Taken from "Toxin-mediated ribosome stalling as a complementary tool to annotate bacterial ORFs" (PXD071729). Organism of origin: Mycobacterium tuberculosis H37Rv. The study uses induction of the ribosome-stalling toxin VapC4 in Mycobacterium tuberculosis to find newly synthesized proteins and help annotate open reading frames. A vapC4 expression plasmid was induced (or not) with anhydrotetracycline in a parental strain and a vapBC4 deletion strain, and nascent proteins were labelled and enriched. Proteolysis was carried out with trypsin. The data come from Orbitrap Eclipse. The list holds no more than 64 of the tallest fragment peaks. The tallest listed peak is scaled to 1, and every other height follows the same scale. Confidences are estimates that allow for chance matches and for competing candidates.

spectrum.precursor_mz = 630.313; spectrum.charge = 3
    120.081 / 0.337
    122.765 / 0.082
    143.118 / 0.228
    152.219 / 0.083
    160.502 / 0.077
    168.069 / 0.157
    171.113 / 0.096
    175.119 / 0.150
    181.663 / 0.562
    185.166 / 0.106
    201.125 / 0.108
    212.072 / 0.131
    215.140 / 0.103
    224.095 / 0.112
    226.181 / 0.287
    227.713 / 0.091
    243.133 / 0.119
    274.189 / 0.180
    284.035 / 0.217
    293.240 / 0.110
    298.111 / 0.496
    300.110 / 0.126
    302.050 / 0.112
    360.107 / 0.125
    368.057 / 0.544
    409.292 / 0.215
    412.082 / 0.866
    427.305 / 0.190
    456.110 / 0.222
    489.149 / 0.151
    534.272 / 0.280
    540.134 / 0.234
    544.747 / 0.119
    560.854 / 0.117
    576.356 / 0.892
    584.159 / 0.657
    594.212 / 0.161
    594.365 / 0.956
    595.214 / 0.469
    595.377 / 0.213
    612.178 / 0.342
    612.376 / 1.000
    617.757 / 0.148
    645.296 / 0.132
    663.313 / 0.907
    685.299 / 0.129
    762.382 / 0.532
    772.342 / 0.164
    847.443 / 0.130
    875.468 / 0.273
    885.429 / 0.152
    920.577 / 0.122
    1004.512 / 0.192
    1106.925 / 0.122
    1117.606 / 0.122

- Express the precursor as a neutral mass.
  The calculation (m/z − 1.00728) × 3 returns 1887.917 Da.

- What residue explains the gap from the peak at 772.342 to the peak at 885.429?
  The gap equals 113.087 and corresponds to leucine or isoleucine (L/I), which has a residue mass of 113.084.

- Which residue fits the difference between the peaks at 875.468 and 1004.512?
  The gap is 129.044, which matches glutamate (E), residue mass 129.043.

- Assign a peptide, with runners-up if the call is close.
  1. AVDDEELLELVEMEVR	99%

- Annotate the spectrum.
  143.118 is a2, 171.113 is b2, 175.119 is y1, 274.189 is y2, 360.107 is int(DDE), 489.149 is int(DDEE), 534.272 is y4, 645.296 is y5-18, 663.313 is y5, 762.382 is y6, 772.342 is b7, 875.468 is y7, 885.429 is b8, 1004.512 is y8, 1117.606 is y9

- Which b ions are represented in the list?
  b2, b7 and b8.

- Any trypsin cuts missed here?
  No missed cleavages.